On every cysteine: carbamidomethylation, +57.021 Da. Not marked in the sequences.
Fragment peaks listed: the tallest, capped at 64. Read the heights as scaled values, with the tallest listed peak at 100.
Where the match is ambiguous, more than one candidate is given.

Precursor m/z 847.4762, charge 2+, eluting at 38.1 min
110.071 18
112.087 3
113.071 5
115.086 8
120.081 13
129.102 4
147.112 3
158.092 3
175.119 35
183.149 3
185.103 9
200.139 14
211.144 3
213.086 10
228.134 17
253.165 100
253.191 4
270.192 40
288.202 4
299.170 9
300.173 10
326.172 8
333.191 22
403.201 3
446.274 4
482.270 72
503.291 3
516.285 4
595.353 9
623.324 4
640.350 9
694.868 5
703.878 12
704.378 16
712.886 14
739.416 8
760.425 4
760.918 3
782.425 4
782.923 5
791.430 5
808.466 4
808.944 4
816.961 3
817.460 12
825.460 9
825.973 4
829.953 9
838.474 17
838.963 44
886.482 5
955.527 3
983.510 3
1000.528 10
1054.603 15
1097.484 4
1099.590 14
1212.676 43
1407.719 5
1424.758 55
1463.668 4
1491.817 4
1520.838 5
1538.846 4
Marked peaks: H immonium (110.07) | R-NH3 immonium (112.09) | F immonium (120.08) | y_1-NH3 (158.09) | y_1 (175.12) | internal NL-CO (200.14) | internal PD (213.09) | internal NL (228.13) | b_2-NH3 (253.17) | b_2 (270.19) | y_2 (288.20) | internal PDI (326.17) | b_4 (482.27) | y_4 (503.29) | b_5 (595.35) | y_5-NH3 (623.32) | y_5 (640.35) | b_12-H2O^2+ (694.87) | b_12^2+ (703.88) | y_12-NH3^2+ (704.38) | y_12^2+ (712.89) | y_6 (739.42) | b_13^2+ (760.43) | y_13-NH3^2+ (782.43) | y_13-NH3^2+ iso1 (782.92) | b_7-NH3 (791.43) | b_7 (808.47) | parent-H2O^2+ (838.47) | parent-NH3^2+ (838.96) | y_7 (886.48) | b_8 (955.53) | y_8-NH3 (983.51) | y_8 (1000.53) | b_9 (1054.60) | y_9 (1099.59) | y_10 (1212.68) | y_12-NH3 (1407.72) | y_12 (1424.76)
Candidates:
1) IRPDIVNFVHTNLR [99%]
Mass error: -2.7 ppm
Matched intensity: 81%
Taxon: Homo sapiens
Observed mass: 1692.938 Da
Stretches of unproven order: I1-R2, P3-D4, T11-N12

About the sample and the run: The sample was prepared from Homo sapiens. Recorded for this sample: run type: fraction series; strain: MHCC97H; material: cells; health: hepatocellular carcinoma; method: Q Exactive, data-dependent LC-MS/MS. Precursors were fragmented using HCD.